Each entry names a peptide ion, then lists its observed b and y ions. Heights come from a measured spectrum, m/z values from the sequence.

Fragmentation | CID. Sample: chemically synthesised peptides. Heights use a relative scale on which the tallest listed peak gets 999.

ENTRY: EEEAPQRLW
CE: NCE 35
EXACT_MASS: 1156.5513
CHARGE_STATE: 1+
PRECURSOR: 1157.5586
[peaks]
459.172 = 3 b4
474.282 = 34 y3
556.225 = 2 b5
602.341 = 8 y4
684.284 = 2 b6
699.394 = 125 y5
770.431 = 999 y6
840.385 = 243 b7
899.473 = 487 y7
953.469 = 188 b8
1028.516 = 366 y8

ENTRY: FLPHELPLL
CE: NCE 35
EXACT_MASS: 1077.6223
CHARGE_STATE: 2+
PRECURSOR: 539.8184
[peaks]
245.186 = 44 y2
261.160 = 127 b2
342.239 = 549 y3
358.213 = 2 b3
361.216 = 11 y6(2+)
409.742 = 40 y7(2+)
417.729 = 346 b7(2+)
455.323 = 47 y4
466.284 = 7 y8(2+)
474.271 = 999 b8(2+)
495.271 = 22 b4
584.365 = 10 y5
624.314 = 50 b5
721.424 = 17 y6
737.398 = 736 b6
818.477 = 437 y7
834.451 = 93 b7
931.561 = 2 y8
947.535 = 379 b8

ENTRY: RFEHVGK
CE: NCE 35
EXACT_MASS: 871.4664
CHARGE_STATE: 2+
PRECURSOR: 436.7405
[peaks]
147.113 = 126 y1
204.134 = 6 y2
220.634 = 14 y4(2+)
285.156 = 19 y5(2+)
303.203 = 104 y3
304.177 = 392 b2
358.690 = 352 y6(2+)
363.688 = 999 b6(2+)
440.262 = 9 y4
569.304 = 400 y5
570.278 = 90 b4
669.347 = 32 b5
716.373 = 53 y6
726.368 = 331 b6

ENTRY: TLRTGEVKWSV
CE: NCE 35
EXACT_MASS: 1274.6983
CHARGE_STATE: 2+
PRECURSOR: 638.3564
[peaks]
205.118 = 52 y2
215.139 = 17 b2
265.158 = 7 b5(2+)
329.680 = 5 b6(2+)
371.240 = 110 b3
374.205 = 69 y6(2+)
379.214 = 30 b7(2+)
391.198 = 88 y3
443.261 = 60 b8(2+)
453.240 = 15 y8(2+)
472.288 = 23 b4
519.293 = 85 y4
529.309 = 26 b5
531.291 = 16 y9(2+)
536.301 = 999 b9(2+)
579.817 = 644 b10(2+)
618.361 = 112 y5
658.352 = 213 b6
747.404 = 9 y6
757.420 = 293 b7
804.425 = 8 y7
885.515 = 584 b8
905.473 = 76 y8
1061.574 = 13 y9
1071.595 = 63 b9
1158.627 = 6 b10

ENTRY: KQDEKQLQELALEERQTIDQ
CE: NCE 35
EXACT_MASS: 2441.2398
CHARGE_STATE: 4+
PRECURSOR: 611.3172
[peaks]
210.447 = 7 b5(3+)
251.119 = 4 b4(2+)
253.133 = 5 b6(3+)
257.161 = 12 b2
262.103 = 999 y2
315.166 = 7 b5(2+)
333.514 = 6 b8(3+)
372.188 = 44 b3
375.187 = 160 y3
376.528 = 36 b9(3+)
379.196 = 10 b6(2+)
380.701 = 5 y6(2+)
414.223 = 25 b10(3+)
435.738 = 13 b7(2+)
437.902 = 19 b11(3+)
445.222 = 33 y7(2+)
475.596 = 20 b12(3+)
476.235 = 98 y4
499.767 = 41 b8(2+)
501.230 = 55 b4
509.744 = 58 y8(2+)
564.288 = 69 b9(2+)
566.286 = 54 y9(2+)
601.804 = 71 y10(2+)
604.294 = 10 y5
613.658 = 15 b15(3+)
620.830 = 55 b10(2+)
629.325 = 32 b5
658.346 = 39 y11(2+)
712.891 = 659 b12(2+)
757.384 = 55 b6
760.395 = 864 y6
777.412 = 395 b13(2+)
786.897 = 179 y13(2+)
843.439 = 963 y14(2+)
870.468 = 20 b7
889.437 = 55 y7
907.468 = 14 y15(2+)
919.984 = 104 b15(2+)
971.516 = 11 y16(2+)
984.013 = 124 b16(2+)
998.527 = 6 b8
1018.480 = 32 y8
1034.537 = 720 b17(2+)
1093.550 = 18 y18(2+)
1127.569 = 4 b9
1131.564 = 3 y9
1148.593 = 1 b19(2+)
1157.580 = 1 y19(2+)
1202.601 = 2 y10
1240.653 = 4 b10
1311.690 = 1 b11
1315.685 = 1 y11
1444.728 = 1 y12